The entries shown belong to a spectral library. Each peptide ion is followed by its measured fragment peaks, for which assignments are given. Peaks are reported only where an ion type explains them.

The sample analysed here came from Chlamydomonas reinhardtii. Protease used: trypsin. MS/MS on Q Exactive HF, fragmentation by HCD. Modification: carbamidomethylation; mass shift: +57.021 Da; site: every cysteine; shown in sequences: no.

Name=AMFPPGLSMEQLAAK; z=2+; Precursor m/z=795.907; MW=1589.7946
                 mz  Relative intensity                 ion
            102.055                   6               Imm-E
            104.053                  16               Imm-M
            120.081                  62               Imm-F
            129.102                  20              y1-H2O
            130.086                  12              y1-NH3
            147.113                  24                  y1
            175.090                  29                  a2
            200.140                   6              y2-H2O
            201.124                   8              y2-NH3
            203.085                  42                  b2
            218.151                  26                  y2
            268.165                   6        PGL internal
            289.187                  11                  y3
            350.152                   8                  b3
            365.219                   7       PPGL internal
            371.138                   9    MEQ-H2O internal
            389.147                   7        MEQ internal
            572.805                  26               y11++
            621.331                 100               y12++
            877.445                  15                  y8
           1047.549                  13                 y10
           1144.604                  38                 y11
           1241.656                  22                 y12
Chance of being right: 99%

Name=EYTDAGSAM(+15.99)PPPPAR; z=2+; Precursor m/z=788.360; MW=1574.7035
                 mz  Relative intensity                 ion
            112.087                   6           Imm-R-NH3
            136.076                   7               Imm-Y
            157.109                   6              y1-H2O
            175.119                 100                  y1
            229.128                   6              y2-NH3
            246.156                   8                  y2
            265.118                  26                  a2
            275.102                   7              b2-H2O
            293.115                  10                  b2
            376.152                   7              b3-H2O
            440.260                   7                  y4
            537.315                   9                  y5
            634.367                  79                  y6
            781.403                   6                  y7
            852.438                   9                  y8
            932.496                  15           y10-CH4SO
            996.489                  19                 y10
Chance of being right: 99%

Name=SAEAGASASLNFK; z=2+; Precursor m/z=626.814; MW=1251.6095
                 mz  Relative intensity                 ion
            102.055                  25               Imm-E
            120.081                  23               Imm-F
            129.102                  19              y1-H2O
            131.081                  67                  a2
            147.113                  20                  y1
            159.077                 100                  b2
            288.116                  33                  b3
            294.180                  19                  y2
            315.167                  12        SLN internal
            391.205                  11              y3-NH3
            408.223                  20                  y3
            521.314                   9                  y4
            608.339                  18                  y5
            679.379                  15                  y6
            766.405                  29                  y7
            894.471                  35                  y9
            965.505                  23                 y10
Chance of being right: 99%

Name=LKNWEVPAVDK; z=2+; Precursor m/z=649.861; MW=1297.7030
                 mz  Relative intensity                 ion
            129.102                 100              y1-H2O
            130.087                   5              y1-NH3
            147.113                  18                  y1
            242.186                  17                  b2
            262.140                  12                  y2
            268.166                   7        VPA internal
            356.228                   7                  b3
            383.191                   8       PAVD internal
            430.171                   9        NWE internal
            529.298                  38                  y5
            628.363                   9                  y6
            757.410                   9                  y7
           1057.525                  16                  y9
Chance of being right: 99%

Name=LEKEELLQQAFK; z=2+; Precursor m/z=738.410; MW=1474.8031
                 mz  Relative intensity                 ion
            101.072                  11               Imm-Q
            102.055                   6               Imm-E
            120.081                  22               Imm-F
            129.102                 100              y1-H2O
            130.087                  11              y1-NH3
            147.113                  20                  y1
            215.139                  37                  a2
            243.133                  19                  b2
            294.180                  19                  y2
            365.218                  12                  y3
            387.189                   6        EKE internal
            476.249                   8              y4-NH3
            482.261                   8              b4-H2O
            493.276                  15                  y4
            500.268                  16                  b4
            604.318                   6              y5-NH3
            617.344                  27               y10++
            621.337                   7                  y5
            734.414                  14                  y6
            847.494                  12                  y7
            976.549                  21                  y8
           1105.595                  31                  y9
           1233.665                  11                 y10
Chance of being right: 99%

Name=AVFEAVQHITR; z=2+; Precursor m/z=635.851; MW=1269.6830
                 mz  Relative intensity                 ion
            101.072                  55               Imm-Q
            102.056                  18               Imm-E
            110.071                  31               Imm-H
            120.081                 100               Imm-F
            143.118                  57                  a2
            171.113                  53                  b2
            175.119                  96                  y1
            348.155                  22        FEA internal
            412.741                  22                y7++
            654.367                  32                  y5
            753.437                  37                  y6
            824.470                  42                  y7
            953.510                  24                  y8
           1100.582                  32                  y9
Chance of being right: 99%